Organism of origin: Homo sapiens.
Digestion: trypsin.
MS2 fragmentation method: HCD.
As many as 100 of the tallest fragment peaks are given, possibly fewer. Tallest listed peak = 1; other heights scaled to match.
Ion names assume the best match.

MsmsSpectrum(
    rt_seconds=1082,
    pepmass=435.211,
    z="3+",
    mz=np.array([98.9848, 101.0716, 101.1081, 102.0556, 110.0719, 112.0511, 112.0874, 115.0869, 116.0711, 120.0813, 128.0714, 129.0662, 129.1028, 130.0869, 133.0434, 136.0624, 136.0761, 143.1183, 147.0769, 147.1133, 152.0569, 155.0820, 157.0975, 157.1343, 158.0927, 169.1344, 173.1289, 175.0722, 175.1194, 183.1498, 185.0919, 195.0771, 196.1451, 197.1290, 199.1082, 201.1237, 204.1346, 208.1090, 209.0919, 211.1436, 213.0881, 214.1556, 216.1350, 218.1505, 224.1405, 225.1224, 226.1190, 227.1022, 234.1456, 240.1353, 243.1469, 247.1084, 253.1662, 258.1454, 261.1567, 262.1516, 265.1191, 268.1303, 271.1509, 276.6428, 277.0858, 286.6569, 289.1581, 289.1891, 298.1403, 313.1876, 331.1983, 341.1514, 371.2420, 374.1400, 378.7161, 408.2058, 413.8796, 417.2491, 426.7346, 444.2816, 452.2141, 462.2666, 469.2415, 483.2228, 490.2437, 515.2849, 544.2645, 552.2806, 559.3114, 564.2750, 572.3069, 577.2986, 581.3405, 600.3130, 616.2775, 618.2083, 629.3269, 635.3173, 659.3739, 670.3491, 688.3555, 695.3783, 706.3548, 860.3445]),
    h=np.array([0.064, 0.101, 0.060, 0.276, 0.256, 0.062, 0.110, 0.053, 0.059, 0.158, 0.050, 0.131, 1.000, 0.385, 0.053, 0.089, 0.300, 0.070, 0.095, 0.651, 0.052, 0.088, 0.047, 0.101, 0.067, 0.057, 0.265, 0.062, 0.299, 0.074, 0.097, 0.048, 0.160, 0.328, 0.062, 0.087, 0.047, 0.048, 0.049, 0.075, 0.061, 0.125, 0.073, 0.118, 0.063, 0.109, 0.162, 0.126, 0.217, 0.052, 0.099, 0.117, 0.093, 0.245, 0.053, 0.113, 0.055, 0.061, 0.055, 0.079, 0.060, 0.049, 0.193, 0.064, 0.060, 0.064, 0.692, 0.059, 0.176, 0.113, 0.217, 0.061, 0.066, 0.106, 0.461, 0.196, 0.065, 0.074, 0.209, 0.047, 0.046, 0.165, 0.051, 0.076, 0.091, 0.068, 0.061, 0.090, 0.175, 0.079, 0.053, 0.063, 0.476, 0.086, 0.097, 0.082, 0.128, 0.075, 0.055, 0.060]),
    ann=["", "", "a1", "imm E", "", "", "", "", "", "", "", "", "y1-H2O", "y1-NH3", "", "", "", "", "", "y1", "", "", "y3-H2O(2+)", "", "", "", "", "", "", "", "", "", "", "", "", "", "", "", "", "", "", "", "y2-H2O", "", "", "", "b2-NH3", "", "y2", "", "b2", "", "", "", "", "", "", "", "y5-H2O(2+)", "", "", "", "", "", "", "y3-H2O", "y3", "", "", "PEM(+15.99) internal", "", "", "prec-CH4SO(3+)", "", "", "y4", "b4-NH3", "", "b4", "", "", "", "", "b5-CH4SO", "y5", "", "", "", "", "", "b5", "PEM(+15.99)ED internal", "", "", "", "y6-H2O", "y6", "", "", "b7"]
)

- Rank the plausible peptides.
  KNPEM(+15.99)EDLPSK
ID confidence: 99%
Other candidates: n/a